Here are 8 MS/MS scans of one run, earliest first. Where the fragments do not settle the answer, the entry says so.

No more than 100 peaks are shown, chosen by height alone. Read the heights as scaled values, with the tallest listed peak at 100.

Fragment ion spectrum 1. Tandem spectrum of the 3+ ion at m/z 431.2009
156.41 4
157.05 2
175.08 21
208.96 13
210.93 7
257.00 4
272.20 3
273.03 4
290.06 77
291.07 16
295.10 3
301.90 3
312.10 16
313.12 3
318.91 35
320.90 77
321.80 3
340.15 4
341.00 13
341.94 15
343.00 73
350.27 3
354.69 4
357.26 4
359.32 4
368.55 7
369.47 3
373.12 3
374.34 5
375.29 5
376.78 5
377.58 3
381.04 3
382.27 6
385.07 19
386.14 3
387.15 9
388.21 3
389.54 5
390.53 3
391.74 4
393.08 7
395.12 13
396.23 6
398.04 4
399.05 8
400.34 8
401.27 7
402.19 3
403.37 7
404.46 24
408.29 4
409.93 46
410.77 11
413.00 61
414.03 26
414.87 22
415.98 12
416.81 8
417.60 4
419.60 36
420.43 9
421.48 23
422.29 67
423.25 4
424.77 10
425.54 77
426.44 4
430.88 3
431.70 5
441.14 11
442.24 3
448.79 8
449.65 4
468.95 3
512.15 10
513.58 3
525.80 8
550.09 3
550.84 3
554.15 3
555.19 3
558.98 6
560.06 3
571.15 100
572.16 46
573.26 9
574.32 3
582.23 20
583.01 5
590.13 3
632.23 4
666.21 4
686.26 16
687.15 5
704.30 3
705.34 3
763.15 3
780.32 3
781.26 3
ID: KLNM[+15.9949]M[+31.9898]NAEHR 0.90
Elemental formula: C50H86N18O18S2; Backbone bonds with an ion: 8 of 9; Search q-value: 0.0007; Taxon: Escherichia coli; Neutral mass: 1290.581 Da
Ion assignments:
175.08: y1 +R
312.10: y2 +H
441.14: y3 +E
512.15: y4 +A
395.12: y6++ +M[+31.9898]N
525.80: y8++ +NM[+15.9949]
582.23: y9++ +L
666.21: b5
780.32: b6 +N
425.54: precursor-H2O+++
442.24: y3 isotope

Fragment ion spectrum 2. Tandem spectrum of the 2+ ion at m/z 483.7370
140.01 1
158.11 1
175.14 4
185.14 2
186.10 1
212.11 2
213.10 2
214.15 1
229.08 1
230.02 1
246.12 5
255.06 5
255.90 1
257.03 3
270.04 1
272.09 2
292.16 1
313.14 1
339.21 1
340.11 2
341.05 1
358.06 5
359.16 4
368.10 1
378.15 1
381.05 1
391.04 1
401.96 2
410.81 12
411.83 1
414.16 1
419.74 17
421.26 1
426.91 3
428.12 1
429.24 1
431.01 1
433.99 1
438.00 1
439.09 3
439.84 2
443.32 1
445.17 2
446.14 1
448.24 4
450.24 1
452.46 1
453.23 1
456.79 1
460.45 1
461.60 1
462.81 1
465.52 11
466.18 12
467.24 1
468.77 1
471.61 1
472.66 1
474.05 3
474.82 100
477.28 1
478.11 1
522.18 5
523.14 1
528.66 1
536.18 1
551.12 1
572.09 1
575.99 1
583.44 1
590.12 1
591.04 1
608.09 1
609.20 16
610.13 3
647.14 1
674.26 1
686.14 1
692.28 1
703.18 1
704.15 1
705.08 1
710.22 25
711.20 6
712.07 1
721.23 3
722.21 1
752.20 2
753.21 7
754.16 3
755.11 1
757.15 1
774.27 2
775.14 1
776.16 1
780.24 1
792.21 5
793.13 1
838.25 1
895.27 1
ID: AGQTSM[+31.9898]IAR 0.90
Elemental formula: C37H67N13O15S; Backbone bonds with an ion: 8 of 8; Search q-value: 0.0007; Taxon: Escherichia coli; Neutral mass: 965.459 Da
Ion assignments:
175.14: y1 +R
246.12: y2 +A
359.16: y3 +I
522.18: y4 +M[+31.9898]
609.20: y5 +S
710.22: y6 +T
419.74: y7++ +Q
448.24: y8++ +G
257.03: b3 +AGQ
358.06: b4 +T
445.17: b5 +S
721.23: b7 +M[+31.9898]I
792.21: b8 +A
410.81: y7-H2O++
439.09: y8-H2O++
474.82: precursor-H2O++
446.14: b5 isotope
523.14: y4 isotope
610.13: y5 isotope
711.20: y6 isotope
722.21: b7 isotope
793.13: b8 isotope

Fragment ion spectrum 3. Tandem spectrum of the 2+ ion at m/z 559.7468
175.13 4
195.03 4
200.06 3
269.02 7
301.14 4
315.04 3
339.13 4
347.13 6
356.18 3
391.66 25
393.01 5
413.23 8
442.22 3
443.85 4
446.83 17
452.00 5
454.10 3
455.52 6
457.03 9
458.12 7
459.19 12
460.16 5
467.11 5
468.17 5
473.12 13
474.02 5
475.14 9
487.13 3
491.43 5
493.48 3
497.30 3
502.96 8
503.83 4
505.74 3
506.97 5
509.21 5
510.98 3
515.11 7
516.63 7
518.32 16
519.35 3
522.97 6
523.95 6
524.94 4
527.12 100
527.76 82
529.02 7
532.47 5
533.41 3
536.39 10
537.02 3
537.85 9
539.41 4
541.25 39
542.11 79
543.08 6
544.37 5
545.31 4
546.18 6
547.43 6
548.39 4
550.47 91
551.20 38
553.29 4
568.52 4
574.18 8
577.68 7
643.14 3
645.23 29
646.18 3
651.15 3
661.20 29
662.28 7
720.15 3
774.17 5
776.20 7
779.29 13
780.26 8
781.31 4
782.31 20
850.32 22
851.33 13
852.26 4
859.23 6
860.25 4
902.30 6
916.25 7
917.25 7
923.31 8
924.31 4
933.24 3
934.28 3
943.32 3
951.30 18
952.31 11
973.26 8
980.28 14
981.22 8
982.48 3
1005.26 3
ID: HGM[+15.9949]DWQTAR selected as M+1 0.80
Neutral mass: 1117.479 Da (M+1 peak)
Ion assignments:
175.13: y1 +R
347.13: y3 +TA
475.14: y4 +Q
661.20: y5 +W
776.20: y6 +D
923.31: y7 +M[+15.9949]
980.28: y8 +G
195.03: b2 +HG
457.03: b4 +M[+15.9949]D
943.32: b8
550.47: precursor-H2O++
551.20: precursor-NH3++
662.28: y5 isotope
924.31: y7 isotope
981.22: y8 isotope

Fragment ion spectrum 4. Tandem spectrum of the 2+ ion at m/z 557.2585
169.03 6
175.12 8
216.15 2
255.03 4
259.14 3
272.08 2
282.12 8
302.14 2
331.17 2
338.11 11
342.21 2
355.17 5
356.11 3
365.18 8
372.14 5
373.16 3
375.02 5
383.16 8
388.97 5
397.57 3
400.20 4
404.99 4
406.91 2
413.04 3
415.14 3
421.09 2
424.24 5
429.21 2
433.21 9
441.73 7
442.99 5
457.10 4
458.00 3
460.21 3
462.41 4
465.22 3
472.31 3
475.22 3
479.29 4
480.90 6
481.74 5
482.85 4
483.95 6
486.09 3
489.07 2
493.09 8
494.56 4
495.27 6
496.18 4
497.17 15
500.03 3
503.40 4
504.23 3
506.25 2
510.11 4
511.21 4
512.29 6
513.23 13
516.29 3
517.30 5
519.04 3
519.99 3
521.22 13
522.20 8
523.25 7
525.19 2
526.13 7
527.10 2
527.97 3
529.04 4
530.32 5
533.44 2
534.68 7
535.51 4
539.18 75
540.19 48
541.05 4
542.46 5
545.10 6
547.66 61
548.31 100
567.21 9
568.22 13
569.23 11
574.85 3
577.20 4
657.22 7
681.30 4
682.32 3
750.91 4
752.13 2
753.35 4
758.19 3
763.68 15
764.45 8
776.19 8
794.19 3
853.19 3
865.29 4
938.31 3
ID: FTAHTW[+31.9898]YR 0.90
Elemental formula: C52H68N14O14; Backbone bonds with an ion: 4 of 7; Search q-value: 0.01; Taxon: Escherichia coli; Neutral mass: 1112.502 Da
Ion assignments:
175.12: y1 +R
338.11: y2 +Y
657.22: y4 +TW[+31.9898]
865.29: y6 +AH
433.21: y6++
457.10: b4
776.19: b6 +TW[+31.9898]
539.18: y3-NH3
302.14: b3-H2O
548.31: precursor-H2O++

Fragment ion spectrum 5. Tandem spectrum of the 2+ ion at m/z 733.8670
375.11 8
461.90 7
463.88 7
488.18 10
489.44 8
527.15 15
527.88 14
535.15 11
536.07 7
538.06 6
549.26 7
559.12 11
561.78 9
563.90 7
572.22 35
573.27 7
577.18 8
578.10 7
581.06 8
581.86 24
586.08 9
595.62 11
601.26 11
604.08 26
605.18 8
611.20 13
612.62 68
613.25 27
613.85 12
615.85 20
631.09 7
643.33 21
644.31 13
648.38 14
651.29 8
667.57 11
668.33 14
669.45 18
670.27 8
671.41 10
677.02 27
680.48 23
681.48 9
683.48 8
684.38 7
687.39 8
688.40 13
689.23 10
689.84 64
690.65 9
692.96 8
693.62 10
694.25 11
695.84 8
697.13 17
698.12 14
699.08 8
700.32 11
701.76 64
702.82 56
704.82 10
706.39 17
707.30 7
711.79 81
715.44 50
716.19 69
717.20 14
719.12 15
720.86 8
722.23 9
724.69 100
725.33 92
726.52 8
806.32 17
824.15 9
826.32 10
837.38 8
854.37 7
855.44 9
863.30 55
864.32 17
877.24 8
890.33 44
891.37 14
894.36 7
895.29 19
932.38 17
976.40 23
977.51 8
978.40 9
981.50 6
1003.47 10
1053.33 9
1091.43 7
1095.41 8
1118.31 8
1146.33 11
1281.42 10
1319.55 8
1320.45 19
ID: IETM[+15.9949]LGM[+31.9898]APNTLK 0.90
Elemental formula: C61H107N15O22S2; Backbone bonds with an ion: 7 of 12; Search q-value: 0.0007; Taxon: Escherichia coli; Neutral mass: 1465.719 Da
Ion assignments:
572.22: y5
643.33: y6 +A
806.32: y7 +M[+31.9898]
863.30: y8 +G
976.40: y9 +L
612.62: y11++ +TM[+15.9949]
824.15: b7
895.29: b8 +A
1320.45: b12
877.24: b8-H2O
724.69: precursor-H2O++
573.27: y5 isotope
864.32: y8 isotope
977.51: y9 isotope

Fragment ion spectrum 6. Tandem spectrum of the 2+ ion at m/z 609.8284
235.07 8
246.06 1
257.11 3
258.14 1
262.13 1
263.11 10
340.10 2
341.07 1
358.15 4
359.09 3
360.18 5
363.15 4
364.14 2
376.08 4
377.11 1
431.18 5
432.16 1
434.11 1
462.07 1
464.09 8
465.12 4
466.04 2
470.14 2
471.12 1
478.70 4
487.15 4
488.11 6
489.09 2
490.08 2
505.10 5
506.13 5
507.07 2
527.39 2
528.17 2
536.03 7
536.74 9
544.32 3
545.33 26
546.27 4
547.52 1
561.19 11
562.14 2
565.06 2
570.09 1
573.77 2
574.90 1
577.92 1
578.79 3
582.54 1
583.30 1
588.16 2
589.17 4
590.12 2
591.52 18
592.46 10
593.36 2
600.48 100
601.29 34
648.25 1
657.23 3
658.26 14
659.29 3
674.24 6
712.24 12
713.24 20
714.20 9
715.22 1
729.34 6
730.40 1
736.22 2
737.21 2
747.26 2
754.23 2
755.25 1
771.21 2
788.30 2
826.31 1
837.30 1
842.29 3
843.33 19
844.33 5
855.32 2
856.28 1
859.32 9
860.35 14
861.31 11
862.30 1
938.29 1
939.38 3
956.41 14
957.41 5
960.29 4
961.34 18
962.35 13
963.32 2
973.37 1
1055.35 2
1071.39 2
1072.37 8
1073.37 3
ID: M[+31.9898]VINALNANVK 0.85
Elemental formula: C51H91N15O17S; Backbone bonds with an ion: 8 of 10; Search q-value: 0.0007; Taxon: Escherichia coli; Neutral mass: 1217.642 Da
Ion assignments:
360.18: y3 +NVK
431.18: y4 +A
545.33: y5 +N
658.26: y6 +L
729.34: y7 +A
843.33: y8 +N
956.41: y9 +I
478.70: y9++
263.11: b2 +M[+31.9898]V
376.08: b3 +I
561.19: b5 +NA
674.24: b6 +L
859.32: b8 +NA
1072.37: b10 +NV
712.24: y7-NH3
939.38: y9-NH3
358.15: b3-H2O
657.23: b6-NH3
842.29: b8-NH3
235.07: a2
600.48: precursor-H2O++
377.11: b3 isotope
432.16: y4 isotope
546.27: y5 isotope
562.14: b5 isotope
659.29: y6 isotope
730.40: y7 isotope
844.33: y8 isotope
957.41: y9 isotope
1073.37: b10 isotope

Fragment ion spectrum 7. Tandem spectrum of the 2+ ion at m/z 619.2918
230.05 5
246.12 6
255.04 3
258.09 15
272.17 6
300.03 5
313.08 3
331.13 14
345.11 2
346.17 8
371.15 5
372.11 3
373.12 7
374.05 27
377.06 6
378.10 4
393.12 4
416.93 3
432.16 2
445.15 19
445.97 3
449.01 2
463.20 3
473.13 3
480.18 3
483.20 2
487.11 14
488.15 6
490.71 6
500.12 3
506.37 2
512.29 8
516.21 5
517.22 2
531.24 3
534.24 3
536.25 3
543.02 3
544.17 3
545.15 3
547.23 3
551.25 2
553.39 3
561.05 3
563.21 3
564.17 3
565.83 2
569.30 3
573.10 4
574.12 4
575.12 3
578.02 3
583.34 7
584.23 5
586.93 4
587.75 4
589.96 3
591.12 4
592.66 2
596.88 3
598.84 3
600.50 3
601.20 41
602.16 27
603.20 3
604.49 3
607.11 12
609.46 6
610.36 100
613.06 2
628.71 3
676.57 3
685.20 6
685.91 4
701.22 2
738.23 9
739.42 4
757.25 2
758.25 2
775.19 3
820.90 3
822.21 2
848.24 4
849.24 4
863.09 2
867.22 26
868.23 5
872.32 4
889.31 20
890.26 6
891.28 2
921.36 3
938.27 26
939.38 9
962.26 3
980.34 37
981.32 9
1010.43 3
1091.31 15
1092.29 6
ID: AWLEEEM[+31.9898]GIK 0.80
Neutral mass: 1236.569 Da
Ion assignments:
480.18: y4
738.23: y6 +EE
867.22: y7 +E
980.34: y8 +L
258.09: b2 +AW
371.15: b3 +L
500.12: b4 +E
758.25: b6 +EE
1091.31: b9 +M[+31.9898]GI
230.05: a2
601.20: a5
610.36: precursor-H2O++
739.42: y6 isotope
868.23: y7 isotope
981.32: y8 isotope
1092.29: b9 isotope

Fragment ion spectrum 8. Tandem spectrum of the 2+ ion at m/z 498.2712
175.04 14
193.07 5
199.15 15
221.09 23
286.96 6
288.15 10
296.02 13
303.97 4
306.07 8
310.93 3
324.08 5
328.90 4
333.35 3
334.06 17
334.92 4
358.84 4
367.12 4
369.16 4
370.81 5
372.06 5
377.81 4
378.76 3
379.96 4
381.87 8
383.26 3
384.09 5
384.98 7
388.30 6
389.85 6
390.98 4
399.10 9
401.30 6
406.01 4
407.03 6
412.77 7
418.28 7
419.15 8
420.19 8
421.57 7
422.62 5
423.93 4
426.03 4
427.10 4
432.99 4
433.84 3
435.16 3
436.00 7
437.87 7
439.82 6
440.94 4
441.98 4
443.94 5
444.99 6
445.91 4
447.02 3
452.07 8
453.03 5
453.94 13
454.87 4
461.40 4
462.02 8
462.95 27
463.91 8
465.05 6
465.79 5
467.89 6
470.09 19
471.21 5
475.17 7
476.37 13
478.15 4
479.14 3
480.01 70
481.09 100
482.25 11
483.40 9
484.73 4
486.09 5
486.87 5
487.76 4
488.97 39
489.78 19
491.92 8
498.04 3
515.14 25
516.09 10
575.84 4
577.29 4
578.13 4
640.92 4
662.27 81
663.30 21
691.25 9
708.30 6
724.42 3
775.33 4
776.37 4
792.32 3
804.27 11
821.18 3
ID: M[+31.9898]GLFNLLR 0.85
Elemental formula: C44H74N12O12S; Backbone bonds with an ion: 6 of 7; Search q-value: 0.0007; Taxon: Escherichia coli; Neutral mass: 994.528 Da
Ion assignments:
175.04: y1 +R
288.15: y2 +L
401.30: y3 +L
515.14: y4 +N
662.27: y5 +F
775.33: y6 +L
221.09: b2 +M[+31.9898]G
334.06: b3 +L
481.09: b4 +F
708.30: b6 +NL
578.13: b5-NH3
691.25: b6-NH3
804.27: b7-NH3
193.07: a2
306.07: a3
488.97: precursor-H2O++
482.25: b4 isotope
516.09: y4 isotope
663.30: y5 isotope

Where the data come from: The sample was obtained from Escherichia coli. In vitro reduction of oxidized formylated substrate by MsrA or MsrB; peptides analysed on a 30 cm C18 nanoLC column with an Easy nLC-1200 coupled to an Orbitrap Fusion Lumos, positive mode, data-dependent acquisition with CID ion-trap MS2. Sample details: method: C18 nanoLC, Orbitrap Fusion Lumos, positive mode, DDA CID. The protease here was trypsin. Acquired with CID fragmentation. Fragments were measured at unit resolution, so match them within 0.5 m/z.